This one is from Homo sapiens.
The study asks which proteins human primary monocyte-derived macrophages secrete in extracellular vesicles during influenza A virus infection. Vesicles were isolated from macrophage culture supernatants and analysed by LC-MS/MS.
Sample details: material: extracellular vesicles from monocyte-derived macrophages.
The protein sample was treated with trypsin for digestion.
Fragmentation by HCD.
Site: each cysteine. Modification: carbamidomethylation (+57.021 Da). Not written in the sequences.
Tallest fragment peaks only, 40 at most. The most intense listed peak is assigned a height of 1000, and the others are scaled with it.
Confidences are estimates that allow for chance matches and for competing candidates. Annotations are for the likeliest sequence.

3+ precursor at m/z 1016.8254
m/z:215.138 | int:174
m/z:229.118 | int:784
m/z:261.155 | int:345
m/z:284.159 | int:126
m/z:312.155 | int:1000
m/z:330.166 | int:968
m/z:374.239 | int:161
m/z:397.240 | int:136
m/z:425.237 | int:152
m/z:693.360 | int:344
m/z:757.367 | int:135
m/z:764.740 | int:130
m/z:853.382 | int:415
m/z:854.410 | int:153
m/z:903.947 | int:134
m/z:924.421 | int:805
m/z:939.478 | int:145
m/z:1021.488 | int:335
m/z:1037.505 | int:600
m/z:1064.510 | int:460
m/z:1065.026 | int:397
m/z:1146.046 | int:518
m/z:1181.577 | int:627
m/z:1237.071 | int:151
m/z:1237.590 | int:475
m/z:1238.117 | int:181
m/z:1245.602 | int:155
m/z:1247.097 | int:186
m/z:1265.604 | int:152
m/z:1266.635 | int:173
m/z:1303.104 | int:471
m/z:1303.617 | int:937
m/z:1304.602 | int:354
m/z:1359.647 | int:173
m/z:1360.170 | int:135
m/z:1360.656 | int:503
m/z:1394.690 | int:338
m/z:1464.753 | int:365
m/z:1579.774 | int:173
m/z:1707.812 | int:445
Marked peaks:
y2	261.155
y3	374.239
y6	693.360
y7	853.382
y8	924.421
y9	1037.505
y11	1265.604
y13	1464.753
y15	1707.812
y15 2+	854.410
y16 2+	903.947
y17 2+	939.478
y19 2+	1064.510
y20 2+	1146.046
y21 2+	1181.577
y22 2+	1245.602
y23 2+	1303.104
y24 2+	1359.647
b2	229.118
b3	330.166
b7	757.367
y22-NH3 2+	1237.071
b3-H2O	312.155
b4-H2O	425.237
internal LT	215.138
y23 2+ M+1	1303.617
Interpretation: DLTLDQAYSYAVENAKDIIACGFDINK at M+1
Chance of being right: 90%
Modified residues: only the fixed ones
Explained intensity: 75%
Bond coverage: 18 of 26
Species: Homo sapiens